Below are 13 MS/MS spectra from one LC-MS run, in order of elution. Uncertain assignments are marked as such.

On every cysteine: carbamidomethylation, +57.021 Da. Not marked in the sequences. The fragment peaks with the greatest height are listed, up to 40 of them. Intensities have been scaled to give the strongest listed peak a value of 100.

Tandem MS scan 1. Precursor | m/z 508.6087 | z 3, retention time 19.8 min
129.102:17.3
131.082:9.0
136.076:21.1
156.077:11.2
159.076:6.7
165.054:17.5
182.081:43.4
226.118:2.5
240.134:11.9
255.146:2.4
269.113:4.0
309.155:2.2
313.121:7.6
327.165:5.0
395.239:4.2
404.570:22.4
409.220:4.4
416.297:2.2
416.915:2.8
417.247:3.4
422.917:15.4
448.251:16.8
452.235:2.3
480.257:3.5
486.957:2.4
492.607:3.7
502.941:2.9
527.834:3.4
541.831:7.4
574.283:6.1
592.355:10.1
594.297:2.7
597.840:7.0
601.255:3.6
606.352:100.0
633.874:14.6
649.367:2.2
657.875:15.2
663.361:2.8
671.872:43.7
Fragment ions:
* 182.081 = y1 +Y
* 313.121 = y2 +M
* 541.831 = b11^2
* 606.352 = b12^2 +E
* 671.872 = b13^2 +M
* 597.840 = b12-NH3^2
* 663.361 = b13-NH3^2
* 131.082 = internal-SA-CO
* 159.076 = internal-SA
* 136.076 = imm Y
Assignment: RGKAGVKRSAAEMY (low)

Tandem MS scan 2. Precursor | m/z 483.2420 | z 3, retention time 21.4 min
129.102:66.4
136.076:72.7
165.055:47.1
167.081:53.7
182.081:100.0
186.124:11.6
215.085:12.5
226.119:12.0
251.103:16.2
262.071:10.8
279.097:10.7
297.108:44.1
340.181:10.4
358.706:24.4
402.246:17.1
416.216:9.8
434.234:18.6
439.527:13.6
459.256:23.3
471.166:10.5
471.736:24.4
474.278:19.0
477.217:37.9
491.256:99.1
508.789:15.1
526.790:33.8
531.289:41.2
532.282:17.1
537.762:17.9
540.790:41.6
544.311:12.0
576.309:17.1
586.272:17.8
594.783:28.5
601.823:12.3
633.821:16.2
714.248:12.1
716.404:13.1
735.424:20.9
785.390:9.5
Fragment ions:
* 182.081 = y1 +Y
* 297.108 = y2 +D
* 434.234 = b7^2
* 491.256 = b8^2 +N
* 540.790 = b9^2 +V
* 576.309 = b10^2 +A
* 633.821 = b11^2 +D
* 279.097 = y2-H2O
* 532.282 = b9-NH3^2
* 136.076 = imm Y
Assignment: RKHIM(+15.99)GQNVADY (fairly high)
Mods: oxidation on M5
Backbone bonds with an ion: 5 of 11
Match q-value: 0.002
From protein: Large ribosomal subunit protein uL18 (RPL5, P46777)
Taxon: Homo sapiens

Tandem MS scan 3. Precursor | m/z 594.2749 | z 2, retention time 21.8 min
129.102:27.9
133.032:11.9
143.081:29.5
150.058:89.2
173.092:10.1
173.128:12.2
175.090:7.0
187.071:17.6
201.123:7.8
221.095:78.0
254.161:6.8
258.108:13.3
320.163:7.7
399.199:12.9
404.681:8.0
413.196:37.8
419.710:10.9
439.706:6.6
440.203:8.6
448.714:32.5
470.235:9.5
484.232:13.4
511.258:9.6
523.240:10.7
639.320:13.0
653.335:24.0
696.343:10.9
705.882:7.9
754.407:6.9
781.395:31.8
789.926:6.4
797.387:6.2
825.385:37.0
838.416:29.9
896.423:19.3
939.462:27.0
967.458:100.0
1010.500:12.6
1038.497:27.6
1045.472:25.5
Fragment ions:
* 150.058 = y1 +M
* 221.095 = y2 +A
* 1045.472 = y10
* 523.240 = y10^2
* 143.081 = b2 +AA
* 653.335 = b7
* 781.395 = b8 +Q
* 838.416 = b9 +G
* 419.710 = b9^2
* 967.458 = b10 +E
* 484.232 = b10^2
* 1038.497 = b11 +A
* 939.462 = a10
* 1010.500 = a11
* 187.071 = internal-GE
* 254.161 = internal-PR
* 258.108 = internal-EQ
* 639.320 = internal-PRAGEQ
Assignment: AAPRAGEQGEAM (high)
Mods: none
Backbone bonds with an ion: 6 of 11
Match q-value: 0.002
From protein: Protein PRRC2B (PRRC2B, Q5JSZ5)
Taxon: Homo sapiens

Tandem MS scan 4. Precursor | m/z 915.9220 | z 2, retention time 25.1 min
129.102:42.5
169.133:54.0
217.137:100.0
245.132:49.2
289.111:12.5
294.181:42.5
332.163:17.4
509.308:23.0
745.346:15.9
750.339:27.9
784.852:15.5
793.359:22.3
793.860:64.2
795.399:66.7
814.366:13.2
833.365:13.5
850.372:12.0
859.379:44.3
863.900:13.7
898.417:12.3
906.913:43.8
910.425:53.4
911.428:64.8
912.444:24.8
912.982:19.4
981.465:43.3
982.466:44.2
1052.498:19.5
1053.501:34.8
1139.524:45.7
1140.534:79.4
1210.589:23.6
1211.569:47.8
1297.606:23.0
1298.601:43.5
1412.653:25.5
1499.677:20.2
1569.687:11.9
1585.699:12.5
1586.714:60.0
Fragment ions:
* 294.181 = y2 +KF
* 509.308 = y4 +SK
* 795.399 = y7 +GND
* 910.425 = y8 +N(+0.98)
* 981.465 = y9 +A
* 1052.498 = y10 +A
* 1139.524 = y11 +S
* 1297.606 = y13 +SA
* 1585.699 = y16 +SSN
* 793.359 = y16^2
* 245.132 = b2 +IM
* 332.163 = b3 +S
* 784.852 = y16-NH3^2
* 850.372 = y17-NH3^2
* 217.137 = a2
* 906.913 = p-NH3^2
* 289.111 = internal-SSN
* 793.860 = y16^2 13C
* 911.428 = y8 13C
* 982.466 = y9 13C
* 1053.501 = y10 13C
* 1140.534 = y11 13C
* 1298.601 = y13 13C
* 1586.714 = y16 13C
Assignment: IMSSNSASAAN(+0.98)GNDSKKF at M+1 (fairly high)
Mods: deamidation on N11
Backbone bonds with an ion: 10 of 17
From protein: Polypyrimidine tract-binding protein 1 (PTBP1, P26599)
Taxon: Homo sapiens

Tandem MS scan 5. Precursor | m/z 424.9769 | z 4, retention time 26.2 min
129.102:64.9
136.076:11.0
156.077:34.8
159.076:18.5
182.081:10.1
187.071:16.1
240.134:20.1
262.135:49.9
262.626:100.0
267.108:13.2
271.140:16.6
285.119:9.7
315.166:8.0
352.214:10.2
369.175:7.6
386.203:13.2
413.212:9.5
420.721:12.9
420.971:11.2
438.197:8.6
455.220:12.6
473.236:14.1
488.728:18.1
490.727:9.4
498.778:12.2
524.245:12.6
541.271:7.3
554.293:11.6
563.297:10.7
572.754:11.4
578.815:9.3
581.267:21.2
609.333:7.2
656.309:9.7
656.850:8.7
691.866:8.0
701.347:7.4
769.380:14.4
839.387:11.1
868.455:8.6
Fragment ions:
* 156.077 = y1 +H
* 285.119 = y2 +E
* 413.212 = y3 +K
* 541.271 = y4 +Q
* 271.140 = y4^2
* 769.380 = y6 +LD
* 868.455 = y7 +V
* 498.778 = y8^2 +K
* 563.297 = y9^2 +E
* 691.866 = y12^2 +ASV
* 315.166 = b3 +KDA
* 386.203 = b4 +A
* 473.236 = b5 +S
* 701.347 = b7 +VE
* 578.815 = b11^2
* 267.108 = y2-H2O
* 524.245 = y4-NH3
* 262.135 = y4-H2O^2
* 262.626 = y4-NH3^2
* 369.175 = b4-NH3
* 455.220 = b5-H2O
* 554.293 = b6-H2O
* 420.721 = p-NH3^4
* 159.076 = internal-AS
* 187.071 = internal-DA
* 420.971 = p-NH3^4 13C
Assignment: KDAASVEKVLDQKEH (high)
Mods: none
Backbone bonds with an ion: 11 of 14
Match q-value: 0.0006
From protein: Heterogeneous nuclear ribonucleoprotein A/B (HNRNPAB, Q99729)
Taxon: Homo sapiens

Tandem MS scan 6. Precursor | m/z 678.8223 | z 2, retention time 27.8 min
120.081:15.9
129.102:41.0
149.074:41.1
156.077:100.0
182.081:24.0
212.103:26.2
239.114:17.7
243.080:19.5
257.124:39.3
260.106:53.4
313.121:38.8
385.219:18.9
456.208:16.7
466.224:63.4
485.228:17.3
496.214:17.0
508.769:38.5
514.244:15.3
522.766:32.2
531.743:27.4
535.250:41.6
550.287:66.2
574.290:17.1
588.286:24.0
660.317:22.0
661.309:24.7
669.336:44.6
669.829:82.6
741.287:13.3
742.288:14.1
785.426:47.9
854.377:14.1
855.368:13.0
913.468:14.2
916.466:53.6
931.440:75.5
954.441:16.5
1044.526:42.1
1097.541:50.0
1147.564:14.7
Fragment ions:
* 182.081 = y1 +Y
* 313.121 = y2 +M
* 1097.541 = y10
* 260.106 = b2 +MQ
* 931.440 = b9
* 466.224 = b9^2
* 1044.526 = b10 +I
* 522.766 = b10^2
* 588.286 = b11^2 +M
* 243.080 = b2-NH3
Assignment: MQSGRKGADIMY (fairly high)
Mods: none
Backbone bonds with an ion: 4 of 11
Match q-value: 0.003

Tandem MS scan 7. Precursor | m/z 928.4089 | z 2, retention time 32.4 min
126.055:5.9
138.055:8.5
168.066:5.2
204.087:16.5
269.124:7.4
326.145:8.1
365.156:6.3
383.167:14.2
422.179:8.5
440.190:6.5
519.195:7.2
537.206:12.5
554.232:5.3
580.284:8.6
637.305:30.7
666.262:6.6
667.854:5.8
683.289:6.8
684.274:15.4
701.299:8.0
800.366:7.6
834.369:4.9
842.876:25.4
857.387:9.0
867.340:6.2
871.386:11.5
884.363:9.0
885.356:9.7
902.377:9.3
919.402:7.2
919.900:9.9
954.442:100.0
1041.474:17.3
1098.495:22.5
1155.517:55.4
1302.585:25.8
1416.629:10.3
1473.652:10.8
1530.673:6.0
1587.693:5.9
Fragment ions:
* 580.284 = y6
* 637.305 = y7 +G
* 800.366 = y8 +Y
* 857.387 = y9 +G
* 954.442 = y10 +P
* 1041.474 = y11 +S
* 1098.495 = y12 +G
* 1155.517 = y13 +G
* 1302.585 = y14 +F
* 1416.629 = y15 +N
* 1473.652 = y16 +G
* 1530.673 = y17 +G
* 1587.693 = y18 +G
* 842.876 = y19^2 +P
* 871.386 = y20^2 +G
* 269.124 = b4
* 326.145 = b5 +G
* 383.167 = b6 +G
* 440.190 = b7 +G
* 554.232 = b8 +N
* 701.299 = b9 +F
* 902.377 = b12 +GGS
* 834.369 = y19-NH3^2
* 365.156 = b6-H2O
* 422.179 = b7-H2O
* 537.206 = b8-NH3
* 683.289 = b9-H2O
* 684.274 = b9-NH3
* 884.363 = b12-H2O
* 885.356 = b12-NH3
* 919.402 = p-H2O^2
* 919.900 = p-NH3^2
Assignment: GGGPGGGNFGGSPGYGGGR(+14.02)GGY (medium)

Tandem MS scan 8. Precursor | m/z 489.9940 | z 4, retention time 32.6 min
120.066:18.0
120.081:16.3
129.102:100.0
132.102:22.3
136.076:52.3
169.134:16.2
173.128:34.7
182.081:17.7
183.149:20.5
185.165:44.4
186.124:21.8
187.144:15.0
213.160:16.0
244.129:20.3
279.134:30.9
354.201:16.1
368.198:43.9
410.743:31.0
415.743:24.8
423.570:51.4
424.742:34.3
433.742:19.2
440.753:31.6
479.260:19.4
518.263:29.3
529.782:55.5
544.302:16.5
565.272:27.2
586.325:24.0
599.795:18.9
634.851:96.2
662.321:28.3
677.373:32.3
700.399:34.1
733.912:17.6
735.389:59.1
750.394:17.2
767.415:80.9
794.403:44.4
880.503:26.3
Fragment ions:
* 244.129 = y2 +PQ
* 565.272 = y5 +PSH
* 662.321 = y6 +P
* 518.263 = b8^2
* 599.795 = b9^2 +Y
* 136.076 = imm Y
Assignment: KMQHWQPVYPPPSHPQ (fairly high)
Mods: none
Backbone bonds with an ion: 5 of 15
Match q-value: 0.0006
From protein: Protein PRRC2B (PRRC2B, Q5JSZ5)
Taxon: Homo sapiens

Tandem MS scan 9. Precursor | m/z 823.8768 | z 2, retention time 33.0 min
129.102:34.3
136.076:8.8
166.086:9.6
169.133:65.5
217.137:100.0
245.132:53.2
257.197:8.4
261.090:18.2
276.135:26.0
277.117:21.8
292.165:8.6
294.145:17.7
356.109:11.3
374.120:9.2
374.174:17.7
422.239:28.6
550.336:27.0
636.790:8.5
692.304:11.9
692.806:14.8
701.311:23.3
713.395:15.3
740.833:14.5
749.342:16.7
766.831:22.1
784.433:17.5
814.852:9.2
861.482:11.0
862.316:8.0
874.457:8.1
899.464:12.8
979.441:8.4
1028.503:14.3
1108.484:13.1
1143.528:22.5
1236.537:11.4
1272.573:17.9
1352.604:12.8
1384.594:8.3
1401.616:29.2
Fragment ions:
* 166.086 = y1 +F
* 294.145 = y2 +Q
* 422.239 = y3 +K
* 550.336 = y4 +K
* 713.395 = y5 +Y
* 784.433 = y6 +A
* 899.464 = y7 +D
* 1028.503 = y8 +E
* 1143.528 = y9 +D
* 1272.573 = y10 +E
* 636.790 = y10^2
* 1401.616 = y11 +E
* 701.311 = y11^2
* 766.831 = y12^2 +M
* 245.132 = b2 +LM
* 374.174 = b3 +E
* 862.316 = b7
* 1352.604 = b11
* 740.833 = b12^2 +Q
* 276.135 = y2-H2O
* 277.117 = y2-NH3
* 1384.594 = y11-NH3
* 692.304 = y11-H2O^2
* 217.137 = a2
* 257.197 = internal-KK
* 261.090 = internal-ME
* 292.165 = internal-YK
* 356.109 = internal-EED-H2O
* 374.120 = internal-EED
* 136.076 = imm Y
* 692.806 = y11-H2O^2 13C
Assignment: LMEEDEDAYKKQF at M+1 (high)
Mods: none
Backbone bonds with an ion: 12 of 12
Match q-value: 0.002
From protein: Large ribosomal subunit protein uL18 (RPL5, P46777)
Taxon: Homo sapiens

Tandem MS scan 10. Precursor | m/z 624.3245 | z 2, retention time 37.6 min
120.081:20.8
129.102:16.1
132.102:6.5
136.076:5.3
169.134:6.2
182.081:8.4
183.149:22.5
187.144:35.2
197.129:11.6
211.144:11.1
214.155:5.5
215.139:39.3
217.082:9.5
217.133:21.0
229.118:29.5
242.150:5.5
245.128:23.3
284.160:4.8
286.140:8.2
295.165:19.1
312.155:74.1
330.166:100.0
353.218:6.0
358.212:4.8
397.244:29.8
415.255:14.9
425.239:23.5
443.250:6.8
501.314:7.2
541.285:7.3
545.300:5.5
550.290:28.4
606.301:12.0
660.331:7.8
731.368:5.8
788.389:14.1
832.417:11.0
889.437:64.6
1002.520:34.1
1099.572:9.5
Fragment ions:
* 132.102 = y1 +L
* 545.300 = y4 +REQ
* 660.331 = y5 +D
* 788.389 = y6 +Q
* 889.437 = y7 +T
* 1002.520 = y8 +I
* 1099.572 = y9 +P
* 550.290 = y9^2
* 245.128 = b2 +FP
* 358.212 = b3 +I
* 242.150 = y2-H2O
* 541.285 = y9-H2O^2
* 217.133 = a2
* 120.081 = imm F
Assignment: FPITQDREQL at M+1 (high)
Mods: none
Backbone bonds with an ion: 7 of 9
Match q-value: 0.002
From protein: Small ribosomal subunit protein uS9m (MRPS9, P82933)
Taxon: Homo sapiens

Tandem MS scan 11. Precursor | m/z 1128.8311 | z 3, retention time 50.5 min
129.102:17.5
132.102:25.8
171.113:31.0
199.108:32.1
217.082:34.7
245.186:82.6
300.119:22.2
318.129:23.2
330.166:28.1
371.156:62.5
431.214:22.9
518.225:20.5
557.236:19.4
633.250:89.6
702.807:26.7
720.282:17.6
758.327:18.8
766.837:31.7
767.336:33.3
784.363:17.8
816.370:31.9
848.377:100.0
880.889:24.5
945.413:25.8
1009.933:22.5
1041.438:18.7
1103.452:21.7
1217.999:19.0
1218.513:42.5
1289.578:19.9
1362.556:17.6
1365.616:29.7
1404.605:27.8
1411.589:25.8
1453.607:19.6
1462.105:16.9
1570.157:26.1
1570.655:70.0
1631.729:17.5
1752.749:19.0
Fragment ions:
* 132.102 = y1 +L
* 245.186 = y2 +L
* 1365.616 = y12
* 1752.749 = y15 +EEE
* 199.108 = b2 +PT
* 371.156 = b4 +GD
* 518.225 = b5 +F
* 633.250 = b6 +D
* 720.282 = b7 +S
* 848.377 = b8 +K
* 1289.578 = b12
* 1404.605 = b13 +D
* 702.807 = b13^2
* 766.837 = b14^2 +Q
* 1631.729 = b15 +V
* 816.370 = b15^2
* 880.889 = b16^2 +E
* 1009.933 = b18^2 +EE
* 1217.999 = b22^2
* 1411.589 = b25^2 +KCV
* 1462.105 = b26^2 +T
* 1570.157 = b28^2 +SE
* 758.327 = b14-NH3^2
* 1453.607 = b26-NH3^2
* 171.113 = a2
* 217.082 = internal-SE
* 300.119 = internal-TSE-H2O
* 318.129 = internal-TSE
* 330.166 = internal-SEL
* 431.214 = internal-TSEL
* 557.236 = internal-PSWAD
* 767.336 = b14^2 13C
* 1570.655 = b28^2 13C
Assignment: PTGDFDSKPSWADQVEEEGEDDKCVTSELL at M+1 (high)
Mods: only the fixed ones
Backbone bonds with an ion: 17 of 29
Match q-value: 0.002
From protein: Eukaryotic translation initiation factor 3 subunit G (EIF3G, O75821)
Taxon: Homo sapiens

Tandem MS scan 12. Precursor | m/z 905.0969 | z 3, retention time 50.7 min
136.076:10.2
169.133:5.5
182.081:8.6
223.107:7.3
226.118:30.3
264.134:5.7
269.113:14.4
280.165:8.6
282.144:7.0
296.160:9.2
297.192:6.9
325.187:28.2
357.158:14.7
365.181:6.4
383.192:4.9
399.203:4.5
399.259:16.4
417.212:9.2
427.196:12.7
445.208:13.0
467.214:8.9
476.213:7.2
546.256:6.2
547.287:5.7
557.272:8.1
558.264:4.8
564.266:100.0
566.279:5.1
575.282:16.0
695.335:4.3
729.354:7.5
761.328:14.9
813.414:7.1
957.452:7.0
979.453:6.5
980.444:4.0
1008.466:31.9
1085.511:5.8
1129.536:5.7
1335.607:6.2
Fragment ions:
* 182.081 = y1 +Y
* 269.113 = y2 +S
* 467.214 = y4 +PT
* 564.266 = y5 +P
* 1008.466 = y9
* 476.213 = b4
* 575.282 = b5 +V
* 729.354 = b7 +PG
* 979.453 = b9 +SY
* 1335.607 = b12 +PMQ
* 546.256 = y5-H2O
* 557.272 = b5-H2O
* 223.107 = a2
* 547.287 = a5
* 226.118 = internal-PQ
* 264.134 = internal-PPS-H2O
* 282.144 = internal-PPS
* 296.160 = internal-PPT
* 325.187 = internal-PQV
* 357.158 = internal-PMQ
* 383.192 = internal-PPTS
* 445.208 = internal-PPSY
* 136.076 = imm Y
Assignment: SYPQVPGSYPMQPVTAPPSYPPTSY at M+2 (fairly high)
Mods: none
Backbone bonds with an ion: 10 of 24
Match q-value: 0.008
From protein: RNA-binding protein EWS (EWSR1, Q01844)
Taxon: Homo sapiens

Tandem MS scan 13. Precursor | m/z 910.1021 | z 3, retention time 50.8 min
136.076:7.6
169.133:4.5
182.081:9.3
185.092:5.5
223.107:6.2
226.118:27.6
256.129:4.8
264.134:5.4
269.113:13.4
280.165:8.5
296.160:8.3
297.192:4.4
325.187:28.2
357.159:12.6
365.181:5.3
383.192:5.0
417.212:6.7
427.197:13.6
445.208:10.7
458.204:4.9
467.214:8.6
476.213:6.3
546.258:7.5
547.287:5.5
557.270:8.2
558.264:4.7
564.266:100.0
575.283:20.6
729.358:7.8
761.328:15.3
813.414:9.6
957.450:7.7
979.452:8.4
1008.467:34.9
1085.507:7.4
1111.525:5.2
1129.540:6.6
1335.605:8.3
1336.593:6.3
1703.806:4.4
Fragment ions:
* 182.081 = y1 +Y
* 269.113 = y2 +S
* 467.214 = y4 +PT
* 564.266 = y5 +P
* 1008.467 = y9
* 476.213 = b4
* 575.283 = b5 +V
* 729.358 = b7 +PG
* 979.452 = b9 +SY
* 546.258 = y5-H2O
* 458.204 = b4-H2O
* 557.270 = b5-H2O
* 223.107 = a2
* 547.287 = a5
* 185.092 = internal-PS
* 226.118 = internal-PQ
* 296.160 = internal-PPT
* 325.187 = internal-PQV
* 383.192 = internal-PPTS
* 445.208 = internal-PPSY
* 136.076 = imm Y
Assignment: SYPQVPGSYPM(+15.99)QPVTAPPSYPPTSY at M+1 (fairly high)
Mods: oxidation on M11
Backbone bonds with an ion: 9 of 24
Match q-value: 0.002
From protein: RNA-binding protein EWS (EWSR1, Q01844)
Taxon: Homo sapiens

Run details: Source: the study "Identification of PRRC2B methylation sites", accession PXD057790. Biological source: Homo sapiens. Proteolytic enzyme: chymotrypsin. Which instrument and fragmentation? Q Exactive and HCD.